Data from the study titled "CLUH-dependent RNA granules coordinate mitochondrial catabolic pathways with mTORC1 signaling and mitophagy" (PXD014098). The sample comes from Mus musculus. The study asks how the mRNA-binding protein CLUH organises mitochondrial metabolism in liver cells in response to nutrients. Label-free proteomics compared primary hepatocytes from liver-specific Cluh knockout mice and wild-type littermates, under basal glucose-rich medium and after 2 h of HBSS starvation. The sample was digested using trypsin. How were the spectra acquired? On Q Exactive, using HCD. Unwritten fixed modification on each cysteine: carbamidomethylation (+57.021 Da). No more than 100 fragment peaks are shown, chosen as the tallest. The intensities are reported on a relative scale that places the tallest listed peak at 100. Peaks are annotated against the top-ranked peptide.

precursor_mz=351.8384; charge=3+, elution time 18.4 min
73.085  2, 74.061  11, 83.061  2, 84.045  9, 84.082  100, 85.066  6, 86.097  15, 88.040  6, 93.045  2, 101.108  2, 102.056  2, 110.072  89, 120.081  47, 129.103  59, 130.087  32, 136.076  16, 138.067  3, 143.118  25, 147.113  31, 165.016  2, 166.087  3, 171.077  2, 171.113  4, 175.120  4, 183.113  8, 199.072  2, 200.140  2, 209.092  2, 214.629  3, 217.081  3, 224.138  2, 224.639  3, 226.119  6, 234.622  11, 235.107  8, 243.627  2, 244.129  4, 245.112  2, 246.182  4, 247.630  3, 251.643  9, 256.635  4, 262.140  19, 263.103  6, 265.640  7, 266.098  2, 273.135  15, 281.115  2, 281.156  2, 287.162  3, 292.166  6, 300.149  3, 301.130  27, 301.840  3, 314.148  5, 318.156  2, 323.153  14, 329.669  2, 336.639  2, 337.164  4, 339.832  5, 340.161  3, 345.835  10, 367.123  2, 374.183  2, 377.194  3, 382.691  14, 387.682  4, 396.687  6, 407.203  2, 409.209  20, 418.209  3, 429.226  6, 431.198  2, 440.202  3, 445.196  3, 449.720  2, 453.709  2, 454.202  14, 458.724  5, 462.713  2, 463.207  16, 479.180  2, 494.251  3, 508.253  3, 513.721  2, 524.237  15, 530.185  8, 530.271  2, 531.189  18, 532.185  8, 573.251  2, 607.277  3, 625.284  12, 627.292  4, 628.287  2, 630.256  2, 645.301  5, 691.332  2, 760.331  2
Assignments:
y1	147.113
y1^2	74.061
y2	262.140
y3	409.209
y4	524.237
y5	625.284
y6^2	377.194
y7^2	458.724
b2	301.130
b3	429.226
b4	530.271
b4^2	265.640
b5	645.301
b5^2	323.153
b6^2	396.687
b7^2	454.202
y1-H2O	129.103
y1-NH3	130.087
y2-H2O	244.129
y2-NH3	245.112
y5-H2O	607.277
y7-H2O^2	449.720
b4-H2O^2	256.635
b5-H2O	627.292
b5-H2O^2	314.148
b6-H2O^2	387.682
b7-H2O^2	445.196
a2	273.135
p-H2O^3	345.835
int(TD-H2O)	199.072
int(TD)	217.081
int(DF-CO)	235.107
int(DF)	263.103
int(YK)	292.166
int(TDFD)	479.180
Imm-K-NH3	84.082
Imm-D	88.040
Imm-K	101.108
Imm-H	110.072
Imm-F	120.081
Imm-Y	136.076
Candidates:
#1 HYKTDFDK (confidence 99%)
Modifications: none
Calculated mass: 1052.4927 Da
Precursor error: +0.6 ppm
Intensity explained: 70%
Organism: Mus musculus
Observed mass: 1052.493 Da
Stretches of unproven order: none